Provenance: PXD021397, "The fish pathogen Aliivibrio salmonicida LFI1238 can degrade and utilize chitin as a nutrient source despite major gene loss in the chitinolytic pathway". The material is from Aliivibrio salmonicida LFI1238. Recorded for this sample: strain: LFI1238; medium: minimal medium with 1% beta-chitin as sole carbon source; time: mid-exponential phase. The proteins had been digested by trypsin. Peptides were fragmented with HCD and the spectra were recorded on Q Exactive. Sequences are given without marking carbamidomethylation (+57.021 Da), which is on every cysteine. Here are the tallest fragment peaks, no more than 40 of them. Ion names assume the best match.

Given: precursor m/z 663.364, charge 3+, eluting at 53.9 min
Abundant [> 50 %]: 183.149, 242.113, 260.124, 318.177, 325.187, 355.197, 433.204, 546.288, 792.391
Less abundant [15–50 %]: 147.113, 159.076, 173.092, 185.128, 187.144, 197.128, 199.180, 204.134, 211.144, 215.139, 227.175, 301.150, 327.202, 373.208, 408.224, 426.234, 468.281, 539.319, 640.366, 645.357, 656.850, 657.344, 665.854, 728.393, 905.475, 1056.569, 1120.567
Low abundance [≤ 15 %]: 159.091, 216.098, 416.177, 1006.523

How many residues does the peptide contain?
A total of 19 residues.

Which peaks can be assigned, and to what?
y1 = 147.113 | y2 = 204.134 | y3 = 318.177 | y4 = 433.204 | y5 = 546.288 | y6 = 645.357 | y7 = 792.391 | y8 = 905.475 | y9 = 1006.523 | y10 = 1120.567 | y12++ = 665.854 | b2 = 159.076 | b3 = 260.124 | b4 = 373.208 | y3-NH3 = 301.150 | y4-NH3 = 416.177 | y7-CH4SO = 728.393 | y10-CH4SO = 1056.569 | y12-H2O++ = 656.850 | y12-NH3++ = 657.344 | b3-H2O = 242.113 | b4-H2O = 355.197 | b5-H2O = 468.281 | b6-H2O = 539.319 | b7-H2O = 640.366 | internal-AT = 173.092 | internal-PL-CO = 183.149 | internal-IA = 185.128 | internal-TL-CO = 187.144 | internal-TL-H2O = 197.128 | internal-LI-CO = 199.180 | internal-PL = 211.144 | internal-TL = 215.139 | internal-NT = 216.098 | internal-LI = 227.175 | internal-PLN = 325.187 | internal-TPLN = 426.234

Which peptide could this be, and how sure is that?
  SATLIATPLNTLM(+15.99)VLDNGK: 0.99

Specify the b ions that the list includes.
b2, b3 and b4.